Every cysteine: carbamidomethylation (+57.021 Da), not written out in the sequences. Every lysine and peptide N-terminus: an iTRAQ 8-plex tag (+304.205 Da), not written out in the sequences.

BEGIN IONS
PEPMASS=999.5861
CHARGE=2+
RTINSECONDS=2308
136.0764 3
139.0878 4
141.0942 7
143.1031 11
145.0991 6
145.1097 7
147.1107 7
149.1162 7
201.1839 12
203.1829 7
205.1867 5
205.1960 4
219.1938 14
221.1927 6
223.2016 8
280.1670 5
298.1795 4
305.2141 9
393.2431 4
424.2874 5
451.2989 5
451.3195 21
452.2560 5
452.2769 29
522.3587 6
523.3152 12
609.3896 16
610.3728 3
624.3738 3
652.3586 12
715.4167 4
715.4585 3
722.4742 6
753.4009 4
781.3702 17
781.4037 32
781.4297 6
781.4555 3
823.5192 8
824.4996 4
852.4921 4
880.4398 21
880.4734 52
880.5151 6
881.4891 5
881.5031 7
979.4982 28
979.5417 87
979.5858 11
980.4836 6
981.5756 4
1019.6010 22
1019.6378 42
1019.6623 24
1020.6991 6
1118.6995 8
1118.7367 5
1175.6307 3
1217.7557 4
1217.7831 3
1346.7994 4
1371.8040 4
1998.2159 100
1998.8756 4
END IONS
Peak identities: 451.3195: y1 +K, 522.3587: y2 +A, 609.3896: y3 +S, 722.4742: y4 +I, 823.5192: y5 +T, 1019.6378: y7 +PV, 1118.6995: y8 +V, 1217.7831: y9 +V, 1346.7994: y10 +E, 452.2769: b1 +F, 523.3152: b2 +A, 652.3586: b3 +E, 781.4037: b4 +E, 880.4734: b5 +V, 979.5417: b6 +V, 1371.8040: b10-18, 424.2874: a1, 624.3738: a3, 305.2141: whole tag
Rank 1: FAEEVVPVTISAK
Certainty: very strong
Chemical formula: C78[13C]14H152N20[15N]2O26
Intensity explained: 45%
Bond coverage: 11 of 12
From protein: Acetyl-CoA acetyltransferase, mitochondrial (ACAT1, A0ABI7XE45)
Residues: 231-243

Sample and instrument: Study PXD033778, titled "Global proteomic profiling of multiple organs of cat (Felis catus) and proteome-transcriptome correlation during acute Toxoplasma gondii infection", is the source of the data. The sample was sourced from Felis catus. Experimental condition: time: 7 days post-infection. The protease here was trypsin. The measurements were made on TripleTOF 5600.